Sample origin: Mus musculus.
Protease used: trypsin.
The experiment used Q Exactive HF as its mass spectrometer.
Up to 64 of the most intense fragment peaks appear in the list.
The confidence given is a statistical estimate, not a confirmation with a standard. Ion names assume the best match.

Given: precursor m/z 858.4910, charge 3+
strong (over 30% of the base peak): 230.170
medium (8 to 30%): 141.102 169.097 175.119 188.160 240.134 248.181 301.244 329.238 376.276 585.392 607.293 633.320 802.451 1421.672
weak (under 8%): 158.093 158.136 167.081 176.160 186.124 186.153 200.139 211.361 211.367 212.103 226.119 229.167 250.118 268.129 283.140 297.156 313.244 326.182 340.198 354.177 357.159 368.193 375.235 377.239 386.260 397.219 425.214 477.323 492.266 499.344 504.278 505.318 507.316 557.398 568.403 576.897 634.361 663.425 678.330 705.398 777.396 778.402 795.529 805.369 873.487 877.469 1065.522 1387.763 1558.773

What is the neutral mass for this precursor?
Computed: 2572.451 Da. Method: (m/z − 1.00728) × 3.

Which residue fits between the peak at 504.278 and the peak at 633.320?
The interval measures 129.042 and matches glutamate (E), residue mass 129.043.

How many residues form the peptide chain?
It has 18 residues.

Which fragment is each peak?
{"175.119": "y1 +R", "375.235": "y3 +TV", "504.278": "y4 +E", "633.320": "y5 +E", "805.369": "y7 +GD", "1065.522": "y9 +FL", "1421.672": "y12 +PMQ", "585.392": "b3 +NLK[TMT6plex]", "795.529": "b5 +PI", "576.897": "b6 2+ +K[TMT6plex]", "158.093": "y1-NH3", "200.139": "a2", "557.398": "a3", "230.170": "tag ion"}

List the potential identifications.
NLK[TMT6plex]PIK[TMT6plex]PMQFLGDEETVR
Confidence: 99%

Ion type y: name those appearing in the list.
y1, y3, y4, y5, y7, y9 and y12.